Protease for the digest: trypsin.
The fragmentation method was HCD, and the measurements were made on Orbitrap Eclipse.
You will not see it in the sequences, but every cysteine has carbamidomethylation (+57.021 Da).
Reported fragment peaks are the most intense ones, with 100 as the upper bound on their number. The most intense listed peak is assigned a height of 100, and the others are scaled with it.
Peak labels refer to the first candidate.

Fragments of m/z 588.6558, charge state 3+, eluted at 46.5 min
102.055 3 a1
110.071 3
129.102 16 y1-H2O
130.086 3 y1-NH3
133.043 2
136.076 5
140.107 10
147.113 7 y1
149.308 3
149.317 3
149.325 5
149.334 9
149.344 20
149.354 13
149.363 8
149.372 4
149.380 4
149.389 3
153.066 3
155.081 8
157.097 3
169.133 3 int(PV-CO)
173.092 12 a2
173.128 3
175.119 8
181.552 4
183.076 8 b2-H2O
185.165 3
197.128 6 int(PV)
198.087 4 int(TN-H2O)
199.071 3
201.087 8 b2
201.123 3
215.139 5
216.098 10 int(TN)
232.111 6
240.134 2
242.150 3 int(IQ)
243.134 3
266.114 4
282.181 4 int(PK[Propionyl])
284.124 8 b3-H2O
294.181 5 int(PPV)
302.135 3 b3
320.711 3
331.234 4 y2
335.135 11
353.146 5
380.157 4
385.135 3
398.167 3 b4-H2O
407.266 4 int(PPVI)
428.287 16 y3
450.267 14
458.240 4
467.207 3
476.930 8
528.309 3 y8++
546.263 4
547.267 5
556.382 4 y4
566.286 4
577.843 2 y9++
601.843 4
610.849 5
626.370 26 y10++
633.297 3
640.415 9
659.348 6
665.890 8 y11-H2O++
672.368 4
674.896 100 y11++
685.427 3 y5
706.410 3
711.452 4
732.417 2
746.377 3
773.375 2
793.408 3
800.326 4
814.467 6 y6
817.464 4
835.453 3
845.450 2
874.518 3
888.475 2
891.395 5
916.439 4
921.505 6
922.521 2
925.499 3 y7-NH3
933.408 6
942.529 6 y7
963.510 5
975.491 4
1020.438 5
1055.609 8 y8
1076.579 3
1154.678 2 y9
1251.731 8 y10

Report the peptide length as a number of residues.
Residue count: 15.

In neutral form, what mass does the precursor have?
1762.946 Da. Working: subtract the proton mass 1.00728 from the m/z, then multiply by 3.

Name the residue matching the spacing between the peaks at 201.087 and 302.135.
It works out to 101.048, which fits threonine (T) (residue mass 101.048).

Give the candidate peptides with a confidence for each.
EATNPPVIQEEKPK[Propionyl]K, 0.90